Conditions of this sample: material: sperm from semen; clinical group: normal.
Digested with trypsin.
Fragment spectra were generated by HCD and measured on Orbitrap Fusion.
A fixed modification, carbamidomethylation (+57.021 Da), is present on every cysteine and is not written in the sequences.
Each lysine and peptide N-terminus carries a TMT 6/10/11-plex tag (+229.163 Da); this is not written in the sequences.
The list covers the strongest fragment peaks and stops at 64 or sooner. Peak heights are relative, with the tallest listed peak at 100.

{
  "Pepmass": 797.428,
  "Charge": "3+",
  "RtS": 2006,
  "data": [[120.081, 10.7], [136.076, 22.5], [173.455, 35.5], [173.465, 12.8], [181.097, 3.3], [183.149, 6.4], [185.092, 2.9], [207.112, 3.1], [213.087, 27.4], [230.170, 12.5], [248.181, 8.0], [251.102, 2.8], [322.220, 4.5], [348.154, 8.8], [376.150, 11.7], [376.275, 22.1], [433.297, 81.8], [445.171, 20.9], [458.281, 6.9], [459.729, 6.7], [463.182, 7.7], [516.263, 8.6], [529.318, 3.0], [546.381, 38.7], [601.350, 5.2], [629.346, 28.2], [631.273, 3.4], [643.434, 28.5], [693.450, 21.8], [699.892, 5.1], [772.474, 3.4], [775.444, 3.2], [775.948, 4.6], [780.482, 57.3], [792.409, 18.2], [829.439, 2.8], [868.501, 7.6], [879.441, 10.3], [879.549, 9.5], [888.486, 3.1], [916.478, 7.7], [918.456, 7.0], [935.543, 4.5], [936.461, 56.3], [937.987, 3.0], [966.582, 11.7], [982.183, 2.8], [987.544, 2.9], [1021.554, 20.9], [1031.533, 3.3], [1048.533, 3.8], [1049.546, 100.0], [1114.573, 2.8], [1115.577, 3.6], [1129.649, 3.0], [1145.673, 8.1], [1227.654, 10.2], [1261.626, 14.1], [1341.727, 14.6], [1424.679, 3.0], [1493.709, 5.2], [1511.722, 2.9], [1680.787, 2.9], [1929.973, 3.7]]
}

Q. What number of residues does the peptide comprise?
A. A total of 18 residues.

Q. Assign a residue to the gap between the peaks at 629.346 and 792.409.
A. It works out to 163.063, which fits tyrosine (Y) (residue mass 163.063).

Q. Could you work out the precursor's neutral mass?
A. With 1.00728 as the proton mass, (m/z − 1.00728) × 3 = 2389.262 Da.

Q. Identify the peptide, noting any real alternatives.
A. DGNIYSGLPDYSVSFLGK (0.99)

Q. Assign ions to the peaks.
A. 120.081 imm F, 136.076 imm Y, 185.092 int PD-CO, 213.087 int PD, 230.170 cleaved tag, 251.102 int YS, 376.150 int PDY, 376.275 y1, 433.297 y2, 463.182 int PDYS, 516.263 b3, 546.381 y3, 601.350 a4, 629.346 b4, 693.450 y4, 780.482 y5, 792.409 b5, 879.441 b6, 879.549 y6, 918.456 b7-H2O, 936.461 b7, 966.582 y7, 1021.554 a8, 1031.533 b8-H2O, 1049.546 b8, 1129.649 y8, 1227.654 y9-NH3, 1261.626 b10, 1341.727 y10, 1424.679 b11, 1493.709 b12-H2O, 1511.722 b12, 1680.787 b14-NH3

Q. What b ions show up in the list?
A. b3, b4, b5, b6, b7, b8, b10, b11 and b12.

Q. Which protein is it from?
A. Adenylate kinase 9 (AK9, Q5TCS8), residues 345 to 362.